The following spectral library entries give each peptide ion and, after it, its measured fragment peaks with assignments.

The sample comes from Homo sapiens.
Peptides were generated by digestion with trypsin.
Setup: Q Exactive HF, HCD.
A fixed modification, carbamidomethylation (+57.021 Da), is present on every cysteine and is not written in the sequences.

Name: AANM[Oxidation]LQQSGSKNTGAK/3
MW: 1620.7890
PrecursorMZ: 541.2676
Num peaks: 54
115.087 37 a2
129.102 46 y1-H2O
130.086 10 y1-NH3
136.076 6
141.628 5
143.081 22 b2
144.619 4
147.113 29 y1
165.777 4
170.092 9
174.749 5
175.119 7
181.060 9
186.088 5
188.070 44
188.102 5
188.234 4
196.003 5
198.087 7
205.097 75
214.050 13
216.131 25
234.145 7
240.096 5 b3-NH3
242.150 10
244.166 9
257.124 18 b3
262.086 23
288.086 52
311.169 7
325.190 5
364.124 5
367.147 6
376.217 6 y4
397.148 5
404.161 8 b4
413.226 9
430.249 16
470.275 30
490.255 12 y5
513.289 100
524.256 7
525.350 5
544.774 7 y11-NH3 2+
762.409 15 y8
767.356 6 y15-NH3 2+
834.168 7
848.407 6
849.445 22 y9
922.466 5
935.429 7
960.474 13 y10-NH3
977.501 13 y10
1088.520 9 y11-NH3
Estimated probability: 0.99

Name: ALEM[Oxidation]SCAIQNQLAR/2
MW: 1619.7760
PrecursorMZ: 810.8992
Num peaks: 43
117.885 15
120.081 56
129.103 18
136.076 49
157.134 91 a2
172.623 17
174.775 15
175.118 65 y1
180.215 16
185.128 79 b2
215.735 100
235.106 18
246.156 40 y2
259.078 26
261.604 17
284.198 27
314.171 35 b3
337.153 19
343.198 17
353.152 18
359.242 30 y3
484.223 35
486.166 26
497.278 22
498.286 28
506.133 20
529.670 20
601.343 36 y5
712.375 21 y6-NH3
729.397 74 y6
731.387 15
842.485 42 y7
843.485 60
913.517 56 y8
1047.458 63
1073.549 26 y9
1074.543 51
1075.509 29
1111.456 39
1160.601 34 y10
1161.591 88
1162.580 40
1244.614 20
Estimated probability: 0.90

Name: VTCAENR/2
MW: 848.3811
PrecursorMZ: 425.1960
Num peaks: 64
60.045 5
70.029 3
70.066 11
72.081 100 imm(V)
74.061 29 imm(T)
84.045 9 imm(E-H2O)
84.081 54
84.087 4
86.097 14
87.056 4 imm(N)
88.040 3
101.071 4
101.108 5
102.055 9 imm(E)
110.072 5
112.087 3 imm(R-NH3)
113.071 3
115.087 4
119.082 9
128.107 21
129.102 52
130.086 12
133.043 13 imm(C(cam))
136.076 4
138.091 5
141.065 4
147.112 22
155.118 13
158.092 6 y1-NH3
171.149 8
173.128 39 a2
175.119 17 y1
183.113 4 b2-H2O
197.164 4
201.123 20 b2
204.079 3
216.407 8
216.431 4
219.116 19
234.091 4
258.145 4
262.085 6
272.134 4 y2-NH3
276.155 4
289.162 15 y2
310.129 6
325.140 4 y5 2+
343.142 5 b3-H2O
347.192 4
393.707 7
418.202 14 y3
458.220 3
476.236 5
489.240 35 y4
508.218 4
545.263 12
586.287 3
587.265 5
604.292 8
609.265 10
649.272 36 y5
658.347 7
722.354 3
750.316 9 y6
Estimated probability: 0.99